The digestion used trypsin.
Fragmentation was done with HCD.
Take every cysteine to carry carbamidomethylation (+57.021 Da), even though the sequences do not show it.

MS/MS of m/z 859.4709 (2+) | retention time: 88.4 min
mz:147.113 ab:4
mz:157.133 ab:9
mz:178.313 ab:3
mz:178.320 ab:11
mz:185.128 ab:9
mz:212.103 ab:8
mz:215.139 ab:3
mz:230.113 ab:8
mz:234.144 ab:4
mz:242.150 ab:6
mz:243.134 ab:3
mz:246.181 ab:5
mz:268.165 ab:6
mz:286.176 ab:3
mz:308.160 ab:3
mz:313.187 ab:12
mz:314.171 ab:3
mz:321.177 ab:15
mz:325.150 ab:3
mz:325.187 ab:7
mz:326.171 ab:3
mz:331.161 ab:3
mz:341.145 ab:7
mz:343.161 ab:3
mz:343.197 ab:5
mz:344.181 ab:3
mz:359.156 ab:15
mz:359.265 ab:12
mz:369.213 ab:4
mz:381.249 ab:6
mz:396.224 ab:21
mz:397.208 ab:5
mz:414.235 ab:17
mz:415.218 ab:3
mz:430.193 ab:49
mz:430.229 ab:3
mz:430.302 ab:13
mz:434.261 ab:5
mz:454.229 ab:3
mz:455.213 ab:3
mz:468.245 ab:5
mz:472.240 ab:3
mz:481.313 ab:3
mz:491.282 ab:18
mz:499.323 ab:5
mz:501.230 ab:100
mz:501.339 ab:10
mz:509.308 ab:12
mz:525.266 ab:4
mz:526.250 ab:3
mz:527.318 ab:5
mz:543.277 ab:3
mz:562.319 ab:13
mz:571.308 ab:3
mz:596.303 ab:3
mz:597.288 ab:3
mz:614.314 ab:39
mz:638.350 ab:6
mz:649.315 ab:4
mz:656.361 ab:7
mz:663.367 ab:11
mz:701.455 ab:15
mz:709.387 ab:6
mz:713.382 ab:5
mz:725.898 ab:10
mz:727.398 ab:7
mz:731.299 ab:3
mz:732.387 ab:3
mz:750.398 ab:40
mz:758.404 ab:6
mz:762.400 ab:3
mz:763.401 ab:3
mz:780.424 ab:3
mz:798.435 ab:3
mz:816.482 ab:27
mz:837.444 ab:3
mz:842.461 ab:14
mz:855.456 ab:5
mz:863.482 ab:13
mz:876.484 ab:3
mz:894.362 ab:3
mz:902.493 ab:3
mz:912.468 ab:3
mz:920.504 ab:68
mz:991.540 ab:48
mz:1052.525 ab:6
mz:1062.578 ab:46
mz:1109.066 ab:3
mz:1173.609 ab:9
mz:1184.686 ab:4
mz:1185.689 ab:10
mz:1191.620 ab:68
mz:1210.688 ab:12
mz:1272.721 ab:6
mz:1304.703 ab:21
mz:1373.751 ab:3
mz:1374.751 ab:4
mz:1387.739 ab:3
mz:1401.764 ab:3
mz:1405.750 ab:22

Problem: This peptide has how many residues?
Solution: Length: 18 residues.

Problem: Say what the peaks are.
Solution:
m/z 147.113: y_1
m/z 234.144: y_2
m/z 321.177: y_3
m/z 434.261: y_4
m/z 491.282: y_5
m/z 562.319: y_6
m/z 663.367: y_7
m/z 750.398: y_8
m/z 863.482: y_9
m/z 920.504: y_10
m/z 991.540: y_11
m/z 1062.578: y_12
m/z 1191.620: y_13
m/z 1304.703: y_14
m/z 1405.750: y_15
m/z 185.128: b_2
m/z 313.187: b_3
m/z 414.235: b_4
m/z 527.318: b_5
m/z 656.361: b_6
m/z 727.398: b_7
m/z 798.435: b_8
m/z 855.456: b_9
m/z 732.387: y_8-H2O
m/z 902.493: y_10-H2O
m/z 1173.609: y_13-H2O
m/z 1387.739: y_15-H2O
m/z 758.404: y_16-H2O++
m/z 396.224: b_4-H2O
m/z 397.208: b_4-NH3
m/z 509.308: b_5-H2O
m/z 638.350: b_6-H2O
m/z 709.387: b_7-H2O
m/z 780.424: b_8-H2O
m/z 837.444: b_9-H2O
m/z 157.133: a_2
m/z 499.323: a_5
m/z 212.103: int(QT-H2O)
m/z 215.139: int(TL)
m/z 230.113: int(QT)
m/z 242.150: int(LQ)
m/z 243.134: int(LE)
m/z 314.171: int(LEA)
m/z 325.187: int(LQT-H2O)
m/z 326.171: int(TLE-H2O)
m/z 343.197: int(LQT)
m/z 344.181: int(TLE)
m/z 415.218: int(TLEA)
m/z 472.240: int(QTLE)

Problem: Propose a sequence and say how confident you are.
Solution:
1. ALQTLEAAGISTAGLSSK | firm

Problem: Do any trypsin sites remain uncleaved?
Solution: It has none.